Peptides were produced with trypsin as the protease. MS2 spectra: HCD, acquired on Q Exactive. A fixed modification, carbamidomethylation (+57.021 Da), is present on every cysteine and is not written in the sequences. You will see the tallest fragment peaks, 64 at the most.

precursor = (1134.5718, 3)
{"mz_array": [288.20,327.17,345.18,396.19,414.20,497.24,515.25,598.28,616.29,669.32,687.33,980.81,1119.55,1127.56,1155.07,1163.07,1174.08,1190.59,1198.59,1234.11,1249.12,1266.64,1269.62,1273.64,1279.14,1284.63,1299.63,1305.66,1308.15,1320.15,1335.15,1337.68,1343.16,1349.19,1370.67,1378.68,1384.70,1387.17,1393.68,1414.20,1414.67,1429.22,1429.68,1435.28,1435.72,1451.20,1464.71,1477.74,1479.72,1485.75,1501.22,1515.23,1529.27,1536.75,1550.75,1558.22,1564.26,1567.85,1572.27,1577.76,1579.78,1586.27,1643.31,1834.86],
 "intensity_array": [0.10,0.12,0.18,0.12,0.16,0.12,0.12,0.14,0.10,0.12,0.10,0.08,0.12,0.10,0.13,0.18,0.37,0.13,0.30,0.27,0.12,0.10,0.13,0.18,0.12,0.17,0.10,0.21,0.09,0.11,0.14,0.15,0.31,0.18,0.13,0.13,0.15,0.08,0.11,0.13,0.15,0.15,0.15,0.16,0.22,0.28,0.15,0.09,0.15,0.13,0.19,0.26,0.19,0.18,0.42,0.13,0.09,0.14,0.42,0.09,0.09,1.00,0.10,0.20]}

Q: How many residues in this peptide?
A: Residues: 35.

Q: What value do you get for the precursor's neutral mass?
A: The value is 3400.694 Da, the product of (m/z − 1.00728) and 3.

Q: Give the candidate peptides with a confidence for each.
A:
#1 ATATSTTASPLRDGFGGQDGGELRPLQSEGAAALV (prob. 0.99)

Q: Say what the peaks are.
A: b4-H2O 327.17, b4 345.18, b5-H2O 414.20, b6-H2O 515.25, b7-H2O 616.29, b8-H2O 687.33, b24^2+ 1174.08, b13 1273.64, b26^2+ 1279.14, y26^2+ 1305.66, b27^2+ 1343.16, y27^2+ 1349.19, y28^2+ 1384.70, b29^2+ 1451.20, b15 1477.74, b30^2+ 1479.72, y30^2+ 1485.75, b31^2+ 1515.23, y31^2+ 1529.27, b32^2+ 1550.75, y16 1567.85, b33-NH3^2+ 1577.76, y32^2+ 1579.78, b33^2+ 1586.27, b19 1834.86

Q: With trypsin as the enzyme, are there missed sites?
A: It contains 1, located after R12.

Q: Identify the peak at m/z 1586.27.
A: The annotation at m/z 1586.27 is b33^2+, which stands for the first 33 residues (ATATSTTASPLRDGFGGQDGGELRPLQSEGAAA), charge 2+.

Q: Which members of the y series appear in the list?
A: y16, y26, y27, y28, y30, y31 and y32.

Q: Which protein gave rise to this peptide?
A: Prolyl hydroxylase EGLN2 (EGLN2, Q96KS0), residues 66 to 100.